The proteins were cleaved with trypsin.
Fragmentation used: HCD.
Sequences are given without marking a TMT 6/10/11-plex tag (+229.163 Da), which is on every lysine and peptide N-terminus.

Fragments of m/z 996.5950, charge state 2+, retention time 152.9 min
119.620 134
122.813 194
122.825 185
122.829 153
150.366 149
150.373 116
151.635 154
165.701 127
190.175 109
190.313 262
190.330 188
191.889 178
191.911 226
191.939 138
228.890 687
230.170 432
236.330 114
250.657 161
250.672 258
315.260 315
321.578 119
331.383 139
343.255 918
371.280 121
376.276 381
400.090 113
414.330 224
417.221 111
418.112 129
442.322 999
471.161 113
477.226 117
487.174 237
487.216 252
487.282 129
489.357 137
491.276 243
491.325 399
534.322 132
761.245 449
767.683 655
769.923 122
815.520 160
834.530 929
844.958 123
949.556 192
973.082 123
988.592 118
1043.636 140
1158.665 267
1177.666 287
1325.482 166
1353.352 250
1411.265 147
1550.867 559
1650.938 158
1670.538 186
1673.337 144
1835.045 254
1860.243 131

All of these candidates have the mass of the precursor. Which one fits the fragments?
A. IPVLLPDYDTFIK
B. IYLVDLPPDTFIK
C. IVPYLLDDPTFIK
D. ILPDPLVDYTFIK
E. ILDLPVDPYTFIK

C: IVPYLLDDPTFIK. Tally of matched b and y ions: 3 for A, 5 for B, 11 for C, 3 for D and 3 for E.

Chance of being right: 0.99
Peak annotations: 230.170: cleaved tag; 315.260: a(1); 343.255: b(1); 376.276: y(1); 414.330: a(2); 442.322: b(2); 489.357: y(2); 815.520: b(5); 834.530: y(5); 949.556: y(6); 1043.636: b(7); 1158.665: b(8); 1177.666: y(8); 1550.867: y(11)